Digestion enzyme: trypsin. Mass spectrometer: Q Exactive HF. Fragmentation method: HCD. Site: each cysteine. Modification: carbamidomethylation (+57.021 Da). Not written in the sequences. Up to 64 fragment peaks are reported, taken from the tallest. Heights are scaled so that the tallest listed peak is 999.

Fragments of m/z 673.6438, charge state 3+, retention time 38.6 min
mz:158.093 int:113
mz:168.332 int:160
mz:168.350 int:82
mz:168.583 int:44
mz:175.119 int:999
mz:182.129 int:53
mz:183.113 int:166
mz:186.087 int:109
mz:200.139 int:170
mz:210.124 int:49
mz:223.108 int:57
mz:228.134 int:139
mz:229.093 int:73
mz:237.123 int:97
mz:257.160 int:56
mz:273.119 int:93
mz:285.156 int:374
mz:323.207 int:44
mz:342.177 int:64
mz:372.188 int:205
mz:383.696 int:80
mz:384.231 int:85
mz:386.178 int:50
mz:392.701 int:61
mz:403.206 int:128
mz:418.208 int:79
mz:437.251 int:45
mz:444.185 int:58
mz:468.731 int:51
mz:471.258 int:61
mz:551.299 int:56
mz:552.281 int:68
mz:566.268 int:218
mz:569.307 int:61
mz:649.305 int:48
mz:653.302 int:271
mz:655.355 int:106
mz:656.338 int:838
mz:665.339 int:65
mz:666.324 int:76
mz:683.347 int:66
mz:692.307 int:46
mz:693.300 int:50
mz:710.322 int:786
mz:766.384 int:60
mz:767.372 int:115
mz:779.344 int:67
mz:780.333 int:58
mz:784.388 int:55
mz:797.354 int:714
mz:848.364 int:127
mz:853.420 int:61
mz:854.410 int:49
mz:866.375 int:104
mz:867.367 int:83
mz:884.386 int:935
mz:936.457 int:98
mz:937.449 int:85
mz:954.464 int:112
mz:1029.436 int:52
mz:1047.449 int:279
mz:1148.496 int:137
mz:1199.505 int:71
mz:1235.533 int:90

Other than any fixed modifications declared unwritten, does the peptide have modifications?
Modifications to report: none.

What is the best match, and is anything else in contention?
QVINNNTSTYSSGSYNNR - 0.99

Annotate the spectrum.
y1-NH3 (158.093), y1 (175.119), a2 (200.139), b2-H2O (210.124), b2 (228.134), int. NN (229.093), b3-H2O (323.207), int. INN (342.177), y3-NH3 (386.178), y3 (403.206), b4-H2O (437.251), int. NNNT (444.185), b5-H2O (551.299), b5-NH3 (552.281), y4 (566.268), b5 (569.307), y5 (653.302), a6 (655.355), b6-H2O (665.339), b6-NH3 (666.324), b6 (683.347), y6-H2O (692.307), y6-NH3 (693.300), y6 (710.322), b7-H2O (766.384), b7-NH3 (767.372), y7-H2O (779.344), y7-NH3 (780.333), b7 (784.388), y7 (797.354), b8-H2O (853.420), y8-H2O (866.375), y8-NH3 (867.367), y8 (884.386), b9-H2O (954.464), y9-H2O (1029.436), y9 (1047.449), y10 (1148.496), y11 (1235.533)

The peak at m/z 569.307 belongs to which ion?
The ion observed at m/z 569.307 is b5. It represents the first 5 residues (QVINN), charge 1+.

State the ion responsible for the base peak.
m/z 175.119 represents y1, namely the last residue (R), charge 1+.